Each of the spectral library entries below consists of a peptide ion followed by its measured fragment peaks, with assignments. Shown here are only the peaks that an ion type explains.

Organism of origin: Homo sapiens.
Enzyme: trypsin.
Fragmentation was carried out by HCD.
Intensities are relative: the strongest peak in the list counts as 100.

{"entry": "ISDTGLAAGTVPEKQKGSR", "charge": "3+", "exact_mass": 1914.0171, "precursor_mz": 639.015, "data": [[101.072, 20, "immonium Q"], [102.056, 18, "immonium E"], [129.066, 18, "int AG"], [131.082, 11, "int TG-CO"], [143.082, 16, "int AA"], [159.077, 13, "int TG"], [173.129, 48, "a2"], [175.119, 19, "y1"], [189.087, 36, "int DT-CO"], [201.124, 50, "b2"], [217.082, 9, "int DT"], [256.093, 9, "int DTG-H2O"], [258.145, 10, "int EK"], [274.104, 8, "int DTG"], [298.140, 14, "b3-H2O"], [304.115, 11, "int SDT"], [316.150, 13, "b3"], [456.209, 9, "b5-H2O"], [465.263, 34, "y8(2+)"], [474.221, 13, "b5"], [593.832, 32, "y11(2+)"], [629.351, 51, "y12(2+)"], [633.010, 11, "precursor-H2O(3+)"], [664.868, 71, "y13(2+)"], [721.412, 16, "y14(2+)"], [749.922, 62, "y15(2+)"], [800.444, 38, "y16(2+)"], [848.955, 12, "y17-H2O(2+)"], [857.959, 89, "y17(2+)"], [892.472, 15, "y18-H2O(2+)"], [901.475, 100, "y18(2+)"], [929.517, 69, "y8"], [1186.658, 15, "y11"], [1257.694, 10, "y12"]]}
ID confidence: almost certain, 99%

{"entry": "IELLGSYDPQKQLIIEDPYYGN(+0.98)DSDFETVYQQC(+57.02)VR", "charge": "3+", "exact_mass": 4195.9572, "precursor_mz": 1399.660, "data": [[136.076, 14, "immonium Y"], [175.119, 12, "y1"], [243.134, 30, "b2"], [356.217, 29, "b3"], [424.186, 8, "int PYY"], [434.220, 26, "y3"], [562.274, 25, "y4"], [686.860, 10, "b12(2+)"], [690.336, 51, "y5"], [708.443, 12, "int PQKQLI"], [743.401, 28, "b13(2+)"], [799.949, 8, "b14(2+)"], [853.397, 100, "y6"], [891.448, 8, "b8"], [952.471, 12, "y7"], [1053.511, 33, "y8"], [1121.474, 35, "y18(2+)"], [1182.543, 12, "y9"], [1329.613, 13, "y10"], [1598.864, 32, "b14"], [1646.700, 14, "y13"], [1711.954, 10, "b15"], [1818.742, 33, "y15"]]}
ID confidence: almost certain, 99%